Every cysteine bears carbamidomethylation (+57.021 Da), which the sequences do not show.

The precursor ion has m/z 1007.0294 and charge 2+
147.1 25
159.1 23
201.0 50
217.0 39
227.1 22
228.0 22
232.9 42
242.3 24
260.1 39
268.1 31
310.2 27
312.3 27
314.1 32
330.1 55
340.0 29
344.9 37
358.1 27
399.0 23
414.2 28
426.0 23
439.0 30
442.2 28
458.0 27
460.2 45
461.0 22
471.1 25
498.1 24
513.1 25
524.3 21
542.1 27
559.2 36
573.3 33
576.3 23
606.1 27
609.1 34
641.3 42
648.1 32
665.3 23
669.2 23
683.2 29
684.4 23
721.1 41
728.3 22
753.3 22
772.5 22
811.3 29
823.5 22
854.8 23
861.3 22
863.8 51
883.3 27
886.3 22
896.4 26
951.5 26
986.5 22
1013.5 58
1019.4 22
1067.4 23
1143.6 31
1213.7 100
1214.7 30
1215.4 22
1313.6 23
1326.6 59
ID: TDLNDQIAELQAQIAELK (prob. 0.99)
Chemical formula: C86H145N23O32; Precursor mass error: +0.8 ppm; Share of listed intensity explained: 33%; Bond coverage: 11 of 17; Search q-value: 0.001; Measured neutral mass: 2012.044 Da
Labelled peaks: y1 at 147.1 | b2 at 217.0 | y2 at 260.1 | b3 at 330.1 | y4-18 at 442.2 | y4 at 460.2 | b5-17 at 542.1 | b5 at 559.2 | y5 at 573.3 | b6-18 at 669.2 | y13^2 at 728.3 | y7 at 772.5 | y9 at 1013.5 | y11 at 1213.7 | y11 13C at 1214.7 | y12 at 1326.6

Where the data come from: For digestion, trypsin was used. Fragmentation method: HCD. Fragment masses are of low resolution, good to about 0.5 m/z.